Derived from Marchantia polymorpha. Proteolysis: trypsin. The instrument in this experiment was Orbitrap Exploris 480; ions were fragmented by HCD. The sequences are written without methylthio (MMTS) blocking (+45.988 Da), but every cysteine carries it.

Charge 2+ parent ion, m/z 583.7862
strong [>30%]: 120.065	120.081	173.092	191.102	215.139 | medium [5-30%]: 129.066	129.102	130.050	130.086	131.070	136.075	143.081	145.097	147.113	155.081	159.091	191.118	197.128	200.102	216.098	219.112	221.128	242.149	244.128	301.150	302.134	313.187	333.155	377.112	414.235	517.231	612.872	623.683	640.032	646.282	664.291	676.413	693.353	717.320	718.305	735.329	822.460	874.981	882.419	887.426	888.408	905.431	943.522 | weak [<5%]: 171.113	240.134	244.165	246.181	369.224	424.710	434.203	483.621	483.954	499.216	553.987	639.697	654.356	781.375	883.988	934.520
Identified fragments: y1 = 120.065, y2 = 191.102, b2 = 219.112, b3 = 333.155, b4 = 434.203, b6 = 664.291, b7 = 735.329, b9 = 905.431, y2-H2O = 173.092, y3-H2O = 244.128, y4-H2O = 301.150, y5-H2O = 414.235, b6-H2O = 646.282, b7-H2O = 717.320, b7-NH3 = 718.305, b9-H2O = 887.426, b9-NH3 = 888.408, a2 = 191.118, int GA = 129.066, int AA = 143.081, int LG = 171.113, int GAA = 200.102, int NT = 216.098, int ALG = 242.149, int TEA = 302.134, int ALGA = 313.187, imm. F = 120.081
Likeliest peptide: FANTTEALGAAT
ID confidence: confident
Mass error: -3.1 ppm
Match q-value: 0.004
Protein: Nop domain-containing protein (AXG93_3105s1200, A0A176WKQ4)
Measured neutral mass: 1165.558 Da
Cleavage: one end was not made by the enzyme
Order not shown by the fragments: F1-A2, T5-E6, L8-G9